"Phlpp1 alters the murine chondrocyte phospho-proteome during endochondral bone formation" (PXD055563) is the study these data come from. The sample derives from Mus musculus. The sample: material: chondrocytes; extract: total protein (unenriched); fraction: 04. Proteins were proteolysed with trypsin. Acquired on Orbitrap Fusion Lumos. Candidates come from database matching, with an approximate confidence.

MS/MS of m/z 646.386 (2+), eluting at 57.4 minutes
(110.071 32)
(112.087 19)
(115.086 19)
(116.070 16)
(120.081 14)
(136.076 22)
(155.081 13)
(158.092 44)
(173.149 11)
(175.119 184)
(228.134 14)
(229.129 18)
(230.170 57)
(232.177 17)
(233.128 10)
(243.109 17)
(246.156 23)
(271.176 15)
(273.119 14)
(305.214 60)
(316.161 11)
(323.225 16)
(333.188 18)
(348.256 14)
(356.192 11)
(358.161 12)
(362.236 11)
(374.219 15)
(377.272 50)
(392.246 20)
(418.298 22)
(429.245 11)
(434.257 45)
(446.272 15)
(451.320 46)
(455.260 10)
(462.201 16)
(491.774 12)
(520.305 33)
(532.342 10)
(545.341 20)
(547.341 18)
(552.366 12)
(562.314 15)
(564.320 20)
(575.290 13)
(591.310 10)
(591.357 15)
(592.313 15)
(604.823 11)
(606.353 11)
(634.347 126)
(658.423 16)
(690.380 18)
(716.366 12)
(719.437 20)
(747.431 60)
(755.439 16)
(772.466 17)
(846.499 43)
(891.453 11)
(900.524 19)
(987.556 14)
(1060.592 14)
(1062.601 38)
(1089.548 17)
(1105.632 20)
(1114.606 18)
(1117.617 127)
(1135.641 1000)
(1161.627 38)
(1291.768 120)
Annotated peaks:
- imm R-NH3, 112.087
- y1-NH3, 158.092
- y1, 175.119
- y2-NH3, 229.129
- y2, 246.156
- intact tag, 305.214
- y3-NH3, 316.161
- y3, 333.188
- int. QNI, 356.192
- b1, 392.246
- y4-NH3, 429.245
- y4, 446.272
- int. QNIV, 455.260
- b2, 520.305
- y5, 545.341
- a3, 606.353
- b3, 634.347
- y6, 658.423
- a4, 719.437
- b4, 747.431
- y7-NH3, 755.439
- y7, 772.466
- b5, 846.499
- y8, 900.524
- prec, 1291.768
Top hit: (tmtpro)-SQNIVLSAR, probability 99%
Matched intensity: 32% | Bonds covered: 8 of 8 | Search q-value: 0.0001 | Order not fixed by the main ion series: none